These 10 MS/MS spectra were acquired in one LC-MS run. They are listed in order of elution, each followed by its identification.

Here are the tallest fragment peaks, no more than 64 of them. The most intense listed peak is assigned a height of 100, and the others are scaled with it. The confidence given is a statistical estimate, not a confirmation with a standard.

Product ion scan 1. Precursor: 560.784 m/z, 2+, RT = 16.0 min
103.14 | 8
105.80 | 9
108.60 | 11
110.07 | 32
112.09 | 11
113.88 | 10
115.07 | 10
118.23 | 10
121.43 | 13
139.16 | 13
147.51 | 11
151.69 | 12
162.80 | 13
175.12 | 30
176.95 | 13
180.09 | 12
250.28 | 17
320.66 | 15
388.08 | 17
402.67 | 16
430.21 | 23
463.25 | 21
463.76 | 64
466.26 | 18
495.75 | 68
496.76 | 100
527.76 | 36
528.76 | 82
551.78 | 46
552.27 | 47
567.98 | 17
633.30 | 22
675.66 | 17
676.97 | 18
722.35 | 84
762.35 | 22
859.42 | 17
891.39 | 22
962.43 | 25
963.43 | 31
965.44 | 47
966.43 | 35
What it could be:
1. (+229.16)-EEAYHSR (95%)
Matched peaks: immonium H at 110.07; immonium R-17 at 112.09; y(1) at 175.12; b(5)(2+) at 430.21; p-18(2+) at 551.78; p-17(2+) at 552.27; y(5) at 633.30; b(4) at 722.35; y(6) at 762.35; b(5) at 859.42

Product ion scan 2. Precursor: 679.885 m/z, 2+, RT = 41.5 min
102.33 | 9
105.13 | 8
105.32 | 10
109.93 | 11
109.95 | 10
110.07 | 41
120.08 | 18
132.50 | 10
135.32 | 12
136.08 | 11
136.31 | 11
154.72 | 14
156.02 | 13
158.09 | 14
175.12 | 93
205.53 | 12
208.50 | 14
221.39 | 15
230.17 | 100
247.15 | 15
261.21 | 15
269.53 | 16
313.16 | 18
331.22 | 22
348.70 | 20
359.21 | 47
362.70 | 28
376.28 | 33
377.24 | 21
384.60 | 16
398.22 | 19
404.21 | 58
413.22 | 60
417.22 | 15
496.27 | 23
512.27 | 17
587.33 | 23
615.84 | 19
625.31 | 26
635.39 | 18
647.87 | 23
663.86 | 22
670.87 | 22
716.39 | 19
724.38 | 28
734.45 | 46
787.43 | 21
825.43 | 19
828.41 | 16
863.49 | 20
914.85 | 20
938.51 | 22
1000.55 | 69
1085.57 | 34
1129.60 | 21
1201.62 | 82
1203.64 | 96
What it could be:
1. (+229.16)-EHEVTIFVR (99%)
Matched peaks: immonium H at 110.07; immonium F at 120.08; y(1)-17 at 158.09; y(1) at 175.12; tag ion at 230.17; a(1) at 331.22; b(1) at 359.21; b(4)(2+) at 362.70; b(5)-18(2+) at 404.21; b(5)(2+) at 413.22; b(2) at 496.27; b(3) at 625.31; y(5) at 635.39; p-18(2+) at 670.87; b(4) at 724.38; y(6) at 734.45; b(5) at 825.43; y(7) at 863.49; b(6) at 938.51; y(8) at 1000.55; b(7) at 1085.57

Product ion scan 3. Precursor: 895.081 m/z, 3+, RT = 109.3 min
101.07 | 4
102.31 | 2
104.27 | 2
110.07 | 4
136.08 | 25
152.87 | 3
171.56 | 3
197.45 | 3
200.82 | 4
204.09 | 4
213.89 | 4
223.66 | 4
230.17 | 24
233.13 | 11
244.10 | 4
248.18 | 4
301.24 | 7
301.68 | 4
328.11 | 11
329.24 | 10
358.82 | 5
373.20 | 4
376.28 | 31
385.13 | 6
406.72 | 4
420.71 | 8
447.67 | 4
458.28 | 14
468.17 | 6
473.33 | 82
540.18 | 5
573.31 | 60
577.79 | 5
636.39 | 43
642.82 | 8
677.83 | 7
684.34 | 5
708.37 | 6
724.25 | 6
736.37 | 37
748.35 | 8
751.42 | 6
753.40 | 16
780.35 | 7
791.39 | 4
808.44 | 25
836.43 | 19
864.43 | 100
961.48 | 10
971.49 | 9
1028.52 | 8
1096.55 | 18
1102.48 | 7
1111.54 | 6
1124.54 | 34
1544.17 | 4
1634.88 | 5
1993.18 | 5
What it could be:
1. (+229.16)-VEDYQPYPDDGM(+15.99)GYGDYPK(+229.16) (99%)
Matched peaks: immonium Q at 101.07; immonium Y at 136.08; tag ion at 230.17; a(1) at 301.24; internal PDD at 328.11; b(1) at 329.24; y(1) at 376.28; internal PDDG at 385.13; b(2) at 458.28; y(2) at 473.33; b(3) at 573.31; y(3) at 636.39; a(4) at 708.37; b(4) at 736.37; y(12)-64(2+) at 748.35; y(4) at 751.42; y(12)(2+) at 780.35; y(5) at 808.44; a(5) at 836.43; b(5) at 864.43; b(6) at 961.48; y(6) at 971.49; y(7) at 1028.52; a(7) at 1096.55; b(7) at 1124.54

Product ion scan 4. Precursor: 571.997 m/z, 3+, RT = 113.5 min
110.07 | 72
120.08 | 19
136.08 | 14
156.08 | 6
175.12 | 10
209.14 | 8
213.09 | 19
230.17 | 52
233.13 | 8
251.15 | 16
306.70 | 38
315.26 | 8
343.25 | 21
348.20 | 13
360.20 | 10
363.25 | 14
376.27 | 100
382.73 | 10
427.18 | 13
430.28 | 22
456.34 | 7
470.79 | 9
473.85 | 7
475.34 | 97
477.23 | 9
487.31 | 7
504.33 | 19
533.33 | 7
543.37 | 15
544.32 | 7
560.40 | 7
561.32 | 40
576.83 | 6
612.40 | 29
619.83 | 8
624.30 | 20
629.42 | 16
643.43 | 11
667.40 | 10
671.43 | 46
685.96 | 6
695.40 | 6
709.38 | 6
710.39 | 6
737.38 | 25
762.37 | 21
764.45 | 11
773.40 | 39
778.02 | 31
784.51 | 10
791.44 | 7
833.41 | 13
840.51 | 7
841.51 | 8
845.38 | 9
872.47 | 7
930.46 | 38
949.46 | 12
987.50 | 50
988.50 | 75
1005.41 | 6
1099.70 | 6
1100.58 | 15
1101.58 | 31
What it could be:
1. (+229.16)-VTLQIPASSLDANR (90%)
Matched peaks: y(1) at 175.12; tag ion at 230.17; y(3) at 360.20; b(2) at 430.28; b(3) at 543.37; a(4) at 643.43; b(4) at 671.43; y(7) at 762.37; b(5) at 784.51; y(8) at 833.41; y(9) at 930.46

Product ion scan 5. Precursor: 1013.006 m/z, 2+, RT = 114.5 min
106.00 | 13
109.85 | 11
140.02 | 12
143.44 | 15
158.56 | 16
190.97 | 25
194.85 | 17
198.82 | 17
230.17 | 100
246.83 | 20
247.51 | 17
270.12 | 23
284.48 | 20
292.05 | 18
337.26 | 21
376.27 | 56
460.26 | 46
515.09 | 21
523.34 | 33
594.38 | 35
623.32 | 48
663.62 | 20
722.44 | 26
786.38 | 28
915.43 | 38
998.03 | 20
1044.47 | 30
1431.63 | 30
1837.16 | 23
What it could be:
1. (+229.16)-TEYYEEQMQAFK(+229.16) (99%)
Matched peaks: tag ion at 230.17; y(1) at 376.27; b(2) at 460.26; y(2) at 523.34; y(3) at 594.38; b(3) at 623.32; y(4) at 722.44; b(4) at 786.38; b(5) at 915.43; b(6) at 1044.47; b(9) at 1431.63

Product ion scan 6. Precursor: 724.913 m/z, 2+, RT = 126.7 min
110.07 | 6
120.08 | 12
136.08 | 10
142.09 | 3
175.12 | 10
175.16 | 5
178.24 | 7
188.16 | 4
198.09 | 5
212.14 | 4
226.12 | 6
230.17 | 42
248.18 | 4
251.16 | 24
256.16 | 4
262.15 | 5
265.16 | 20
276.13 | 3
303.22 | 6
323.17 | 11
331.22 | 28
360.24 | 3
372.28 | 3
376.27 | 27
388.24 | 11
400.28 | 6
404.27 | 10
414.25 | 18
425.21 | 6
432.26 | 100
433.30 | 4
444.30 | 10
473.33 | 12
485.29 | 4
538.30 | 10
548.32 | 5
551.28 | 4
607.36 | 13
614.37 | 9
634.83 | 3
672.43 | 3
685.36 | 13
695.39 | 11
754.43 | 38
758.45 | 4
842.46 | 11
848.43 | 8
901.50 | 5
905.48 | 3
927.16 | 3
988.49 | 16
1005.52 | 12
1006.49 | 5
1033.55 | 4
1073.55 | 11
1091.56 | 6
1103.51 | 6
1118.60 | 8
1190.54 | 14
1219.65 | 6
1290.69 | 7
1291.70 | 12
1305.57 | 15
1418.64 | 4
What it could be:
1. (+229.16)-TIYFFGDK(+229.16) (99%)
Matched peaks: immonium F at 120.08; immonium Y at 136.08; tag ion at 230.17; a(1) at 303.22; b(1) at 331.22; y(1) at 376.27; b(2) at 444.30; y(3) at 548.32; b(3) at 607.36; y(4) at 695.39; b(4) at 754.43; y(5) at 842.46; b(5) at 901.50; y(6)-17 at 988.49; y(6) at 1005.52; b(7) at 1073.55; y(7) at 1118.60

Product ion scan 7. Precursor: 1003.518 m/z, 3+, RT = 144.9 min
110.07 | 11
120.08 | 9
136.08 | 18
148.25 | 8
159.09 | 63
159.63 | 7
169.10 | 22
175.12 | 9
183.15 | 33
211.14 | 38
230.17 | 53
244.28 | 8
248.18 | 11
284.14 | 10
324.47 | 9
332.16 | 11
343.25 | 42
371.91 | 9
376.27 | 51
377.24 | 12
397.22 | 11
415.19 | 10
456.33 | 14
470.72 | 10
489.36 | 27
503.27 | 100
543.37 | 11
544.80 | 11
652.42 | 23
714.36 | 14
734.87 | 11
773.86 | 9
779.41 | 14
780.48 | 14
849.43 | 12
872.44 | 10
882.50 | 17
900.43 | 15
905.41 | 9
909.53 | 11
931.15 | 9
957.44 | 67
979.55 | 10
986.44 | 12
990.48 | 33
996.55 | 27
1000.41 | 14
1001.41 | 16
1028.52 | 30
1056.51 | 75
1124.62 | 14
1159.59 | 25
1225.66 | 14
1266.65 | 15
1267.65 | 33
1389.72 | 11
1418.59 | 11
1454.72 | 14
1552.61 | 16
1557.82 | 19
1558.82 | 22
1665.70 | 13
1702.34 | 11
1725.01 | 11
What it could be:
1. (+229.16)-TGDPNGEGVPLWPAYTQSEQYLK(+229.16) (99%)
Matched peaks: immonium Y at 136.08; immonium W at 159.09; internal PA at 169.10; internal PL-28 at 183.15; internal PL at 211.14; tag ion at 230.17; internal WP at 284.14; internal PAY at 332.16; y(1) at 376.27; internal PLW at 397.22; y(2) at 489.36; b(3) at 503.27; y(3) at 652.42; b(5) at 714.36; y(4) at 780.48; a(7) at 872.44; b(7) at 900.43; y(5) at 909.53; b(8) at 957.44; y(6) at 996.55; a(9) at 1028.52; b(9) at 1056.51; y(7) at 1124.62; y(8) at 1225.66; b(11) at 1266.65

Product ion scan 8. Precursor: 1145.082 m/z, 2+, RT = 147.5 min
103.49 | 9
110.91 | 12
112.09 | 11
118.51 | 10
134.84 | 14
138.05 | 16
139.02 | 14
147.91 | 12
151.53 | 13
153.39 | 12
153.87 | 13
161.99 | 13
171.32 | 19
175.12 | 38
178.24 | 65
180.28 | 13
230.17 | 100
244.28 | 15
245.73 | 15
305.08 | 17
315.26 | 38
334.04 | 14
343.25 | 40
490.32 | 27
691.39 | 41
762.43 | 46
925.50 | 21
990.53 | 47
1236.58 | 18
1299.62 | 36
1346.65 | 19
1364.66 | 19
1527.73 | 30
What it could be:
1. (+229.16)-LFSNAYQMDLGGC(+57.02)ITTLR (90%)
Matched peaks: immonium R-17 at 112.09; y(1) at 175.12; tag ion at 230.17; a(1) at 315.26; b(1) at 343.25; b(2) at 490.32; b(4) at 691.39; b(5) at 762.43; b(6) at 925.50; y(9) at 990.53; b(9) at 1299.62; y(12)-18 at 1346.65; y(12) at 1364.66; y(13) at 1527.73

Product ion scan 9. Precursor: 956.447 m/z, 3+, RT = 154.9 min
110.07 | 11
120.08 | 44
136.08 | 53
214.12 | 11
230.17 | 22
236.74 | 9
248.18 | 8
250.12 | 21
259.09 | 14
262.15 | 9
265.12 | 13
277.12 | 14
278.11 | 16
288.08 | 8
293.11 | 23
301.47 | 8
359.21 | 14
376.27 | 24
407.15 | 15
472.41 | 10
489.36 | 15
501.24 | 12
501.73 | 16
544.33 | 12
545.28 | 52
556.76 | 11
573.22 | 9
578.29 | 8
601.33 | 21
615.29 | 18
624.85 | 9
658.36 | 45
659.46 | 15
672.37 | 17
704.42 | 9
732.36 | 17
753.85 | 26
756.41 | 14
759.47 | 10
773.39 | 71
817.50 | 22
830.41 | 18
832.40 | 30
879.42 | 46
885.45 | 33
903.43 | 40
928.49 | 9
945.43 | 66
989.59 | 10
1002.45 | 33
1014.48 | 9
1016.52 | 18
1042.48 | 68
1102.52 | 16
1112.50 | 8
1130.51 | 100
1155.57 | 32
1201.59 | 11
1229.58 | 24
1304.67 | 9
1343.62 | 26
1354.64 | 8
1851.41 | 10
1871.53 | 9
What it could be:
1. (+229.16)-VQDC(+57.02)FYLFEMDSSLAC(+57.02)APEISR (90%)
Matched peaks: immonium F at 120.08; immonium Y at 136.08; tag ion at 230.17; y(2) at 262.15; a(3) at 544.33; y(5) at 601.33; y(6) at 672.37; b(4) at 732.36; y(7) at 832.40; b(5) at 879.42; y(8) at 903.43; y(9) at 1016.52; b(6) at 1042.48; b(7) at 1155.57

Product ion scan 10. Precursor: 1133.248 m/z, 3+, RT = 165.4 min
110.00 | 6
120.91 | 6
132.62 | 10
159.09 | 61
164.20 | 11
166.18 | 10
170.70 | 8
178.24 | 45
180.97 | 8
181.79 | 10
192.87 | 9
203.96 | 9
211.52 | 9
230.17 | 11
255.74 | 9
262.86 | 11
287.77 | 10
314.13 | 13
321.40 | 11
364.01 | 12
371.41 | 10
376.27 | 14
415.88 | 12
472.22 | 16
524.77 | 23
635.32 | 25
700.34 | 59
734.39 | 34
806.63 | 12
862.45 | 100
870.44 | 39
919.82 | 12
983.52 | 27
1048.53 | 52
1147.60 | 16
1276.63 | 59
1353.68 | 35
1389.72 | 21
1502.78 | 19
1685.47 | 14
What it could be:
1. (+229.16)-EEFVQWVELLPDTQTPSWLGLPNNAER (90%)
Matched peaks: immonium W at 159.09; tag ion at 230.17; internal PDT at 314.13; y(4)-17 at 472.22; b(3) at 635.32; y(6) at 700.34; b(4) at 734.39; b(5) at 862.45; y(8) at 870.44; y(9) at 983.52; b(6) at 1048.53; b(7) at 1147.60; b(8) at 1276.63; y(12) at 1353.68; b(9) at 1389.72

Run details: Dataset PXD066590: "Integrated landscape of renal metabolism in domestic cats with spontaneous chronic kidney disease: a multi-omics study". Source species: Felis catus. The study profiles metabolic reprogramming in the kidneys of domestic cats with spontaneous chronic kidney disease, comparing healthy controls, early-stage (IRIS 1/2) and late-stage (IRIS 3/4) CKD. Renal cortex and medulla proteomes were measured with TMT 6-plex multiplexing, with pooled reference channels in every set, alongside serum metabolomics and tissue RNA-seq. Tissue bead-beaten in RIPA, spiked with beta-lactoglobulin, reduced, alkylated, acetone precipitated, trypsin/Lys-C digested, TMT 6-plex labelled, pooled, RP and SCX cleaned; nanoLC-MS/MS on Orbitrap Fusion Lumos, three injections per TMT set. Experimental condition: material: kidney cortex. Proteins were cut into peptides with trypsin. Measured on Orbitrap Fusion Lumos.